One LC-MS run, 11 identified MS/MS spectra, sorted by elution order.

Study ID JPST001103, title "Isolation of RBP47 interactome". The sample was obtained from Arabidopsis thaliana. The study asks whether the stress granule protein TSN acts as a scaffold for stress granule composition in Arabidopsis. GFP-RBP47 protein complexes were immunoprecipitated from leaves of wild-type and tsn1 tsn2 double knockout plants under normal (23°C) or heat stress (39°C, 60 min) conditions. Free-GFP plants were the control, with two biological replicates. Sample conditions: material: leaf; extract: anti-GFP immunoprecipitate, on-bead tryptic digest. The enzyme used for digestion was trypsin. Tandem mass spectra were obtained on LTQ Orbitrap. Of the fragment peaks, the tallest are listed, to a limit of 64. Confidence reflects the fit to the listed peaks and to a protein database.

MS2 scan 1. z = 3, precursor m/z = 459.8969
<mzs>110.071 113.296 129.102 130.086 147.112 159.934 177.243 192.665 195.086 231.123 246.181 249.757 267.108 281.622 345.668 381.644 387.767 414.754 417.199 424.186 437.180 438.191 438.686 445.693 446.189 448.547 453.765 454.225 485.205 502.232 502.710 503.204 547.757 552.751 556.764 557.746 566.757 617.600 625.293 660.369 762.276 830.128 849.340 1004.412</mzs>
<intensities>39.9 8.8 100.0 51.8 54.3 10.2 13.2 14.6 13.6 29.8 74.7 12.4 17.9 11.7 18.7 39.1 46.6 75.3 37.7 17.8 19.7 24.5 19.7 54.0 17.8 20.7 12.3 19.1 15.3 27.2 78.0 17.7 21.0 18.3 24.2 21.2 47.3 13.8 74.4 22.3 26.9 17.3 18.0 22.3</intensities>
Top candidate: KHEEGHGDLEVK, probability 0.99
Error: +0.3 ppm; Intensity explained: 52%; Bond coverage: 6 of 11
Fragment assignments:
110.07,immonium H
129.10,y1-H2O
130.09,y1-NH3
147.11,y1
195.09,int. GH
246.18,y2
267.11,int. HE
417.20,y11(3+)
437.18,b8-NH3(2+)
445.69,b8(2+)
454.23,precursor-NH3(3+)
502.23,b9(2+)
547.76,y10-H2O(2+)
556.76,y10(2+)
557.75,b10-H2O(2+)
566.76,b10(2+)
625.29,y11(2+)

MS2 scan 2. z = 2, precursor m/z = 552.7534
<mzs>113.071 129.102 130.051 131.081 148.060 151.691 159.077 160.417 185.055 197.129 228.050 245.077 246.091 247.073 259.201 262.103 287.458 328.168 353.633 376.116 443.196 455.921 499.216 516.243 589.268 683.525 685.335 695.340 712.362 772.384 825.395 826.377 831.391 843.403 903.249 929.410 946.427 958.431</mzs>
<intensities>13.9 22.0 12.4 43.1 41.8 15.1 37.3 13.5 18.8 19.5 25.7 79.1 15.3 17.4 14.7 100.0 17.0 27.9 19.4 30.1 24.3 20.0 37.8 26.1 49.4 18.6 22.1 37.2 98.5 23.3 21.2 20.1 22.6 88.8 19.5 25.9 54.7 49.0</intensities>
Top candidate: ASDNKPVMNE, probability 0.99
Error: +0.5 ppm; Intensity explained: 71%; Bond coverage: 6 of 9
Fragment assignments:
130.05,y1-H2O
131.08,a2
148.06,y1
159.08,b2
197.13,int. PV
245.08,y2-NH3
246.09,int. MN
262.10,y2
328.17,int. PVM
376.12,y3-NH3
499.22,b5-NH3
516.24,b5
589.27,y5
695.34,b7-NH3
712.36,b7
825.40,b8-H2O
826.38,b8-NH3
831.39,y7
843.40,b8
929.41,y8-NH3
946.43,y8

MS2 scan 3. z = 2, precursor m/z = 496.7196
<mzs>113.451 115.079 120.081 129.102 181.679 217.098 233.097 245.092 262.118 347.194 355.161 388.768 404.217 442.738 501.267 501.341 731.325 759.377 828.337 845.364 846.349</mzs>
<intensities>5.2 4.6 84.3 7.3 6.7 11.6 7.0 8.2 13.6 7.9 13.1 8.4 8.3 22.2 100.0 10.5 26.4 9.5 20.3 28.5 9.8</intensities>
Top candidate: FNDDPGAEK, probability 0.99
Error: -0.0 ppm; Intensity explained: 77%; Bond coverage: 5 of 8
Fragment assignments:
120.08,immonium F
129.10,y1-H2O
245.09,b2-NH3
262.12,b2
347.19,y3
355.16,int. PGAE
404.22,y4
501.27,y5
731.33,y7
828.34,y8-NH3
845.36,y8

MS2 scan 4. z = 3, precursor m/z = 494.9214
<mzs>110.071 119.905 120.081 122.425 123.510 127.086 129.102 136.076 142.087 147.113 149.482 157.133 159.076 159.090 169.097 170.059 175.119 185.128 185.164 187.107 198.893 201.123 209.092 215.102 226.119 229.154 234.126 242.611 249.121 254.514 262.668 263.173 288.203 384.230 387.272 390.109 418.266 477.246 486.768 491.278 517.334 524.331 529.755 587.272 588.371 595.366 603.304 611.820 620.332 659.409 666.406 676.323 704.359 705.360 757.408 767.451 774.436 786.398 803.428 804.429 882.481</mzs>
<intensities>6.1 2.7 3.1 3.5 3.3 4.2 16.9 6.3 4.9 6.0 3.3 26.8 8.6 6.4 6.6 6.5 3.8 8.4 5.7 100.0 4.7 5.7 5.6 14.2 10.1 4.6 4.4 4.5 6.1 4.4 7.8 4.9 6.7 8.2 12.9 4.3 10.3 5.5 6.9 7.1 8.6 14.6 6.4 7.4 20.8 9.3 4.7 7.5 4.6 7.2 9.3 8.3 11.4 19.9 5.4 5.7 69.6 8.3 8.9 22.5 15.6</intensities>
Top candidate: DKEEVDTAAHVIR, probability 0.99
Error: -3.4 ppm; Intensity explained: 18%; Bond coverage: 9 of 12
Fragment assignments:
110.07,immonium H
175.12,y1
226.12,b2-H2O
262.67,y4(2+)
288.20,y2
384.23,y7(2+)
387.27,y3
491.28,y9(2+)
524.33,y4
595.37,y5
666.41,y6
767.45,y7
882.48,y8

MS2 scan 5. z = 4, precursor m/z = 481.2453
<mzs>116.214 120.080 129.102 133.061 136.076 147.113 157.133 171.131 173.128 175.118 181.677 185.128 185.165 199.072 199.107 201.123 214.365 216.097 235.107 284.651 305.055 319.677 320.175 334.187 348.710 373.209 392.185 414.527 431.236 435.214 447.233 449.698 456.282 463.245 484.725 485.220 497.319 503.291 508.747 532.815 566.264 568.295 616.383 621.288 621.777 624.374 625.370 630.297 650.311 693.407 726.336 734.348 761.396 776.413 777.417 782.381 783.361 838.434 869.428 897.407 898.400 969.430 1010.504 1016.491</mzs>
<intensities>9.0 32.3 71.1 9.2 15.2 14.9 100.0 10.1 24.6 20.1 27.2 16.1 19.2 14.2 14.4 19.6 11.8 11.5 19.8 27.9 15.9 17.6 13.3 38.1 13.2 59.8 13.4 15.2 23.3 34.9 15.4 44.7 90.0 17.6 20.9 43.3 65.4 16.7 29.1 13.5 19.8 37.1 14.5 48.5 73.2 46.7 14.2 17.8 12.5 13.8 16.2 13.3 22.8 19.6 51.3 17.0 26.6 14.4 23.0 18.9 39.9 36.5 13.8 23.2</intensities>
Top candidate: KVDLPASSGVANGESHPEK, probability 0.90
Error: -1.1 ppm; Intensity explained: 23%; Bond coverage: 8 of 18
Fragment assignments:
129.10,y1-H2O
147.11,y1
373.21,y3
392.19,y7(2+)
456.28,b4
484.73,y9(2+)
624.37,b6
726.34,y6
783.36,y7
838.43,b9-NH3
897.41,y8

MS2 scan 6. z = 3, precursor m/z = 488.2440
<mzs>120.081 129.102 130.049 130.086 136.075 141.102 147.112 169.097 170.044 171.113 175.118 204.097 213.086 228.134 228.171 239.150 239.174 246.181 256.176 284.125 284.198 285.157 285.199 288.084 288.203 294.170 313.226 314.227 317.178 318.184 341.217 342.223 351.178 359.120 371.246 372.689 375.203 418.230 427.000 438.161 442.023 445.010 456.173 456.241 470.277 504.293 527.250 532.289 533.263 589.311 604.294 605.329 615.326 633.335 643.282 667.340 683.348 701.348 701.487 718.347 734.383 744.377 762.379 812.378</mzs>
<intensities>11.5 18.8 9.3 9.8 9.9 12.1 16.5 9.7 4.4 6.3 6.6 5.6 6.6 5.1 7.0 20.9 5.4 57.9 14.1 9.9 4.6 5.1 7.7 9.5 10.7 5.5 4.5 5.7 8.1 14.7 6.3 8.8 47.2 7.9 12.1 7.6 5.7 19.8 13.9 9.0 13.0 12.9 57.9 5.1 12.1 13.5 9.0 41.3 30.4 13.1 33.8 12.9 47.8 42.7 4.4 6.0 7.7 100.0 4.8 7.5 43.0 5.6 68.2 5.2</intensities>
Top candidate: VRFETEPADGDVK, probability 0.99
Error: +0.1 ppm; Intensity explained: 72%; Bond coverage: 9 of 12
Fragment assignments:
120.08,b2-NH3(2+)
129.10,y1-H2O
130.09,y1-NH3
141.10,int. PA-CO
147.11,y1
169.10,int. PA
228.17,y2-H2O
239.15,b2-NH3
246.18,y2
256.18,b2
284.13,int. PAD
288.08,int. DGD
351.18,y7(2+)
359.12,int. ADGD
372.69,b6-H2O(2+)
418.23,y4
456.17,int. PADGD
504.29,a4
532.29,b4
533.26,y5
604.29,y6
615.33,b5-H2O
633.34,b5
701.35,y7
734.38,a6
762.38,b6
812.38,y8-H2O

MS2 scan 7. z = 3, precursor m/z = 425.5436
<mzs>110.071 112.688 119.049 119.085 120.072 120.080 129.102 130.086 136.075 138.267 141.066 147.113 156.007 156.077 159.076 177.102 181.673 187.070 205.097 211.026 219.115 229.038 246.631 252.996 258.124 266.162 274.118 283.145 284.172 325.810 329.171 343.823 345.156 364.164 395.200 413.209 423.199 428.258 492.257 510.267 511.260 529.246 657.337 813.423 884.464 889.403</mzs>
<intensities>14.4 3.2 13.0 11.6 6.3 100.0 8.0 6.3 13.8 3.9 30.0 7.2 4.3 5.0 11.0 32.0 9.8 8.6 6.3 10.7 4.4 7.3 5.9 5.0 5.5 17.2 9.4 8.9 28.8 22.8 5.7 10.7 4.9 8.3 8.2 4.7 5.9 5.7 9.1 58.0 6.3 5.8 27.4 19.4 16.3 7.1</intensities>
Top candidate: ADGFAGVFPEHK, probability 0.99
Error: -0.1 ppm; Intensity explained: 65%; Bond coverage: 8 of 11
Fragment assignments:
110.07,immonium H
120.08,immonium F
129.10,y1-H2O
130.09,y1-NH3
147.11,y1
159.08,a2
177.10,int. GF-CO
187.07,b2
205.10,int. GF
246.63,y4-H2O(2+)
266.16,y2-H2O
284.17,y2
329.17,y5(2+)
364.16,int. PEH
395.20,y3-H2O
413.21,y3
492.26,y4-H2O
510.27,y4
657.34,y5
813.42,y7
884.46,y8

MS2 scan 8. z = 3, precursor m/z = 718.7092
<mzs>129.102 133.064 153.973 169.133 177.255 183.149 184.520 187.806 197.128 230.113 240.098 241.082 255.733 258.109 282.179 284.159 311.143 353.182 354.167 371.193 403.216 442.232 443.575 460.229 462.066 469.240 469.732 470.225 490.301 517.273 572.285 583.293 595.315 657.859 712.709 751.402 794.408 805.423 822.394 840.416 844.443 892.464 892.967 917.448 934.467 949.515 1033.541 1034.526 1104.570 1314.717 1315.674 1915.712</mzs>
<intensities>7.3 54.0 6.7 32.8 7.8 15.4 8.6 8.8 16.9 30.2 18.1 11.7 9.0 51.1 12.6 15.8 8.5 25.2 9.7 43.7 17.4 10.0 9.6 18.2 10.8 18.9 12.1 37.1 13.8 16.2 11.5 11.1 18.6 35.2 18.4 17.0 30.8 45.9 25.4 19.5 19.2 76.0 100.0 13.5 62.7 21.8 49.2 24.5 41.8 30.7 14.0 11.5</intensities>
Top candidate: QELPVSGEPLAVESPMTNKK, probability 0.90
Error: +0.9 ppm; Intensity explained: 75%; Bond coverage: 9 of 19
Fragment assignments:
129.10,y1-H2O
169.13,int. PV-CO
197.13,int. PV
230.11,a2
240.10,b2-H2O
241.08,b2-NH3
258.11,b2
282.18,int. PLA
284.16,int. PVS
353.18,b3-H2O
354.17,b3-NH3
371.19,b3
403.22,y7(2+)
470.23,int. PVSGE
490.30,y4
517.27,y9(2+)
572.29,int. PMTNK
595.32,y17(3+)
657.86,y12(2+)
712.71,precursor-H2O(3+)
794.41,y15(2+)
805.42,y7
822.39,b8-H2O
840.42,b8
892.46,y17(2+)
892.97,y17(2+) iso1
917.45,y8-NH3
934.47,y8
1033.54,y9
1104.57,y10
1314.72,y12

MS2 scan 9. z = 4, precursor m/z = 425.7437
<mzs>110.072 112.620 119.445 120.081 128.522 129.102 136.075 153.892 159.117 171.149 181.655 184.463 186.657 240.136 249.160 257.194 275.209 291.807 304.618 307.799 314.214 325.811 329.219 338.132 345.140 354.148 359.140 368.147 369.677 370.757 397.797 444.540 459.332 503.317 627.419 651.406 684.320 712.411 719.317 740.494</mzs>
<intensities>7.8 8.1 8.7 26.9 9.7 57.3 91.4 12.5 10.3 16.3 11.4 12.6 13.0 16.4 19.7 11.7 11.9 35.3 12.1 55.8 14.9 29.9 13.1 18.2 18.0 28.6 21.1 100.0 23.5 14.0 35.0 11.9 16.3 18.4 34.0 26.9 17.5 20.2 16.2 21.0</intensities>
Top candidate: IYGVFDHQLPAALKK, probability 0.90
Error: -0.0 ppm; Intensity explained: 37%; Bond coverage: 6 of 14
Fragment assignments:
110.07,immonium H
120.08,immonium F
129.10,y1-H2O
136.08,immonium Y
240.14,int. PAA
249.16,a2
275.21,y2
314.21,y6(2+)
370.76,y7(2+)
459.33,y4
503.32,y9(2+)
627.42,y6
712.41,y13(2+)

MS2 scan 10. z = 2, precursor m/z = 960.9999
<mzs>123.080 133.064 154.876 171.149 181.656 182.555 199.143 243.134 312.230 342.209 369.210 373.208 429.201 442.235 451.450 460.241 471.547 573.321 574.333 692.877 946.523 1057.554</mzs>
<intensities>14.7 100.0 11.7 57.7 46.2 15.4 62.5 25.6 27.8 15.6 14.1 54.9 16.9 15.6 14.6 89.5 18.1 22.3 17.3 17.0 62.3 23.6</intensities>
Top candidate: VVLEADGYQPYLISPEK, probability 0.90
Error: -1.5 ppm; Intensity explained: 62%; Bond coverage: 6 of 16
Fragment assignments:
171.15,a2
199.14,b2
243.13,int. LE
312.23,b3
373.21,y3
429.20,int. LEAD
442.24,y4-H2O
460.24,y4
573.32,y5
946.52,y8
1057.55,y9-NH3

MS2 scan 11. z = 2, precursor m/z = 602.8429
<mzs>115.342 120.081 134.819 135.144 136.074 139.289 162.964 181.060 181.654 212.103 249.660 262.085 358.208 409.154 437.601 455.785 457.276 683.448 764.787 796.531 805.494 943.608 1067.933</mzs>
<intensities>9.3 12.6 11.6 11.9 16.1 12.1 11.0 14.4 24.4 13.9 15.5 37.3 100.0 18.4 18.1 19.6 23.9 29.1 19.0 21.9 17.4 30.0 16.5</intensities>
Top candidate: NM(ox)FIILVPNK, probability 0.99
Error: +2.2 ppm; Intensity explained: 57%; Bond coverage: 5 of 9
Fragment assignments:
120.08,immonium F
212.10,int. PN
262.09,b2
358.21,y3
409.15,b3
457.28,y4
683.45,y6
796.53,y7
943.61,y8